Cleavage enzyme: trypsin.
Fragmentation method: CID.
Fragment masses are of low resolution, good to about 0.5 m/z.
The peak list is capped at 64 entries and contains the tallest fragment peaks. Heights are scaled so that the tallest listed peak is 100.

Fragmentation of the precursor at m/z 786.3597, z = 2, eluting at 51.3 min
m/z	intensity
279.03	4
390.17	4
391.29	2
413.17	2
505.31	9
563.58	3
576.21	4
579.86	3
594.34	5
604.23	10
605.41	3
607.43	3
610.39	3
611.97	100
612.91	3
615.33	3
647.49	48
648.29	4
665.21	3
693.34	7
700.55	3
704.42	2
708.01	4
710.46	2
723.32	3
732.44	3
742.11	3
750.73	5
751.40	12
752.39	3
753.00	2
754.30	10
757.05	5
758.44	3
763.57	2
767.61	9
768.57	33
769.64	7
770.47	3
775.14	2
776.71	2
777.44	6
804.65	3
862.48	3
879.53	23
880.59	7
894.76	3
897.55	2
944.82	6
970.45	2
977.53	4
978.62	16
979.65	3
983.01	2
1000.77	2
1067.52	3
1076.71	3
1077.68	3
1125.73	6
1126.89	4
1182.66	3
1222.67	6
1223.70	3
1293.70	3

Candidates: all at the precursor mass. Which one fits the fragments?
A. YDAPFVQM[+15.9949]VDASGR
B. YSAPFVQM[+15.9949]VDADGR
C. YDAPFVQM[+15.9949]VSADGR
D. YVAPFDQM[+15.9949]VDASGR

A, i.e. YDAPFVQM[+15.9949]VDASGR. Matching the b and y ions to the spectrum gives 18 for A, 3 for B, 16 for C and 9 for D.

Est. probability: 99%
Marked peaks: y11^2 611.97, y12^2 647.49, y8 879.53, y9 978.62, y7 751.40, y6 604.23, y5 505.31, y8 iso1 880.59, b6 693.34, y11 1222.67, y10 1125.73, b5 594.34, y4 390.17, b2 279.03, b5-H2O 576.21, y10 iso1 1126.89, y8-NH3 862.48, y12 1293.70, y9 iso1 979.65, b10 1182.66, y11 iso1 1223.70, y6 iso1 605.41, b9 1067.52, y7 iso1 752.39